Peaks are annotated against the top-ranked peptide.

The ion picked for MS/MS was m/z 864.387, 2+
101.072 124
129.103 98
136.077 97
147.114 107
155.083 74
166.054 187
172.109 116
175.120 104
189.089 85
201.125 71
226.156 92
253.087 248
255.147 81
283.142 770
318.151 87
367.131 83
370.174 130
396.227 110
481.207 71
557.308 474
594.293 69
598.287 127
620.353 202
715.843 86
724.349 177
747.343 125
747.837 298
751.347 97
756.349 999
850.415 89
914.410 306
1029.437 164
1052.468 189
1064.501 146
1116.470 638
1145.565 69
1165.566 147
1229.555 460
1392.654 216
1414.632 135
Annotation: y1 166.054, y2 253.087, y3 367.131, y6 751.347, y7 914.410, y8 1029.437, y9 1116.470, y10 1229.555, y12 1414.632, y13²⁺ 756.349, y7-CH4SO 850.415, y9-CH4SO 1052.468, y13-CH4SO²⁺ 724.349, y13-H2O²⁺ 747.343, y13-NH3²⁺ 747.837, b5-H2O 481.207, b6-H2O 594.293, a2 189.089, internal PG 155.083, internal LS 201.125, internal PGQ 283.142, internal SPGQ 370.174, internal PGQL 396.227, internal PGQLSD 598.287, immonium Q 101.072, immonium Y 136.077
Candidate peptides:
#1 ESPGQLSDYRVENSM[+15.9949] [0.99]
Chemical formula: C70H110N20O29S | Monoisotopic mass: 1726.7468 Da | Share of listed intensity explained: 75% | Protein: Protein LEG1 homolog (LEG1, Q6P5S2) | Precursor neutral mass: 1726.759 Da

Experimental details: Sampled organism(s): Homo sapiens. Experimental condition: material: saliva; clinical group: healthy; fraction: 8. Fragmentation used: HCD.